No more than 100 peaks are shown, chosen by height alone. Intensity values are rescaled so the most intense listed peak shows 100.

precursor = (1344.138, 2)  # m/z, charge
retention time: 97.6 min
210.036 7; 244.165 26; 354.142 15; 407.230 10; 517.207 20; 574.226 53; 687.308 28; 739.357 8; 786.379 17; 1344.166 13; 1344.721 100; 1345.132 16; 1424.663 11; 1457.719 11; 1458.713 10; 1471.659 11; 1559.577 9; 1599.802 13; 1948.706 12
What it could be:
  [-18.0106]-EGGQYGLVAAC[+57.0215]AAGGQGHAMIVEAYPK | 0.40
  another sequence or form | 0.60
Observed mass: 2686.261 Da
Peak labels: 244.165 -> y_2+, 407.230 -> y_3+, 1457.719 -> y_14+, 1599.802 -> y_16+, 354.142 -> b_4+, 517.207 -> b_5+, 574.226 -> b_6+, 687.308 -> b_7+, 786.379 -> b_8+, 1458.713 -> y_14+ iso1

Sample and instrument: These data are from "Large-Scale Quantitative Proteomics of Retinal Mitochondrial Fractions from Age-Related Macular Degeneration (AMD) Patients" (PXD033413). The sample originates from Homo sapiens. Conditions of this sample: material: retinal pigment epithelium, organelle-enriched fraction; clinical group: no AMD (Minnesota Grading System stage 1). Proteins were subjected to digestion with trypsin. Acquisition instrument: Orbitrap Fusion Lumos.